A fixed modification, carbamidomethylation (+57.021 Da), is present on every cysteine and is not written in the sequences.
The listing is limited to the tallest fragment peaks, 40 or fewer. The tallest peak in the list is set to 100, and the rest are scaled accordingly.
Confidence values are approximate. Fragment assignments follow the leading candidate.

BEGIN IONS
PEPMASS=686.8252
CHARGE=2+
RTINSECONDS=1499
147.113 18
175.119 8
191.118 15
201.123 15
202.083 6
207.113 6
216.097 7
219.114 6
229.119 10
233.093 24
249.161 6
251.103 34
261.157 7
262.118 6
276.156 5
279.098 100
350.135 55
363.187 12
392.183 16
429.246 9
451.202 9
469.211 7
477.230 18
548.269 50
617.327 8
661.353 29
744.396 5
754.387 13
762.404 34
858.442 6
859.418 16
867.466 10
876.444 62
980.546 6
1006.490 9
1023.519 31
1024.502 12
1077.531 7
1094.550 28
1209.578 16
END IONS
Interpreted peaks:
147.11 y1
276.16 y2
363.19 y3
477.23 y4
548.27 y5
661.35 y6
762.40 y7
876.44 y8
1023.52 y9
1094.55 y10
1209.58 y11
279.10 b2
350.14 b3
744.40 y7-18
858.44 y8-18
859.42 y8-17
1006.49 y9-17
1077.53 y10-17
251.10 a2
191.12 AF-28 internal
202.08 NS internal
216.10 NT internal
219.11 AF internal
262.12 FN internal
Ranked matches:
* YDAFNTIANSEK 99%
Elemental formula: C60H89N15O22; Calculated mass: 1371.6307 Da; Precursor mass error: +3.8 ppm; Matched intensity: 78%; Bond coverage: 11 of 11; Order taken from the database: none

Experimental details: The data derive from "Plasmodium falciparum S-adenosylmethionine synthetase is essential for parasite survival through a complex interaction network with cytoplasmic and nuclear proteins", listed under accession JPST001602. Conditions of this sample: organism: Plasmodium falciparum; strain: NF54; extract: streptavidin pull-down of biotinylated proteins; method: nanoLC-MS/MS Orbitrap Exploris 480 DDA positive mode. Digest: trypsin. Frag. method: HCD.